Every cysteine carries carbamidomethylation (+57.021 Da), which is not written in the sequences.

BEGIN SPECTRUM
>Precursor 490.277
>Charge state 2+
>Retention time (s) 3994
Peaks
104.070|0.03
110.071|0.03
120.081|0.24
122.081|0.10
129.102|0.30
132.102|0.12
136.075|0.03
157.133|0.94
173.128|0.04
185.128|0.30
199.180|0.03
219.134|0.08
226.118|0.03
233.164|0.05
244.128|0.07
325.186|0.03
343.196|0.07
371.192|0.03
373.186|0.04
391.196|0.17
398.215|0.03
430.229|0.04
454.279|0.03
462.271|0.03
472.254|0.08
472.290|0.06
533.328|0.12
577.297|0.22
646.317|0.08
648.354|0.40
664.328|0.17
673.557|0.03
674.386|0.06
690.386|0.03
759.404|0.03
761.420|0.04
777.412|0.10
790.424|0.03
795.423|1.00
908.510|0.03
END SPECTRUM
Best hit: ALFDKVSSL, probability 99%
Modified residues: none | Protein match: Unconventional myosin-VIIa (MYO7A, Q13402) | Location: 1304-1312 | Observed mass: 978.539 Da
Marked peaks:
m/z 132.102: y1+
m/z 219.134: y2+
m/z 533.328: y5+
m/z 648.354: y6+
m/z 795.423: y7+
m/z 398.215: y7++
m/z 908.510: y8+
m/z 185.128: b2+
m/z 674.386: b6+
m/z 761.420: b7+
m/z 777.412: y7-H2O+
m/z 157.133: a2+
m/z 244.128: internal DK
m/z 343.196: internal DKV
m/z 391.196: internal FDK
m/z 430.229: internal DKVS
m/z 120.081: immonium F

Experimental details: Recorded for this sample: organism: Homo sapiens infected with Mycobacterium bovis BCG; strain: THP-1; material: macrophage-like cells (PMA-differentiated); treatment: infection with BCG-GFP; extract: HLA class I-bound peptides (W6/32 immunoprecipitation); fraction: pooled even HPLC fractions. No protease step here; the peptides were measured undigested. Analysis was carried out on Orbitrap Fusion Lumos.